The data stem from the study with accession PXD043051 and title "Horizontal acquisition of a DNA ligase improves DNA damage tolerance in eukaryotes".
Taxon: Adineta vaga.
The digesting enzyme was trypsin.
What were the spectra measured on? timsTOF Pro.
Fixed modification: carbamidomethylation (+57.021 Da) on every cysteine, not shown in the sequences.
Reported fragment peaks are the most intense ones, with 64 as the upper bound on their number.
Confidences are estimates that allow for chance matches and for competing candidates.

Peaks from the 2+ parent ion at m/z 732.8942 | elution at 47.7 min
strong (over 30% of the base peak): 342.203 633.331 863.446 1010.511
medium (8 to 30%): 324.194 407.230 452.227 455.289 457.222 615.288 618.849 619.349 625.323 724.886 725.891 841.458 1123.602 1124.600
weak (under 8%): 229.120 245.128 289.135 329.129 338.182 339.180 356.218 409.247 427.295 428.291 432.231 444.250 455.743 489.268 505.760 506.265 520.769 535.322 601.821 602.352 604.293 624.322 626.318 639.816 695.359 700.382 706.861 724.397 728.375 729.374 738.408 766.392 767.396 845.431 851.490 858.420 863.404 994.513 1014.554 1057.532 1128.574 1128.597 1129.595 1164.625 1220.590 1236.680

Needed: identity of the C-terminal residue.
Residue: lysine (K).

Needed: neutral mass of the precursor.
The neutral mass is 1463.774 Da, from (m/z − 1.00728) × 2.

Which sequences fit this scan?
{"EVLLFPACKPYK": "90%"}

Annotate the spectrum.
b2 (229.120), int. FP (245.128), int. CK (289.135), b3-H2O (324.194), int. PAC (329.129), b3 (342.203), y3 (407.230), a4 (427.295), y7 2+ (432.231), b4 (455.289), int. PACK (457.222), y8 2+ (505.760), y4 (535.322), b5 (602.352), y10 2+ (618.849), y10 2+ 13C (619.349), y5 (695.359), p-NH3 2+ (724.397), y6 (766.392), y7 (863.446), y8 (1010.511), y9 (1123.602), y9 13C (1124.600), y10 (1236.680)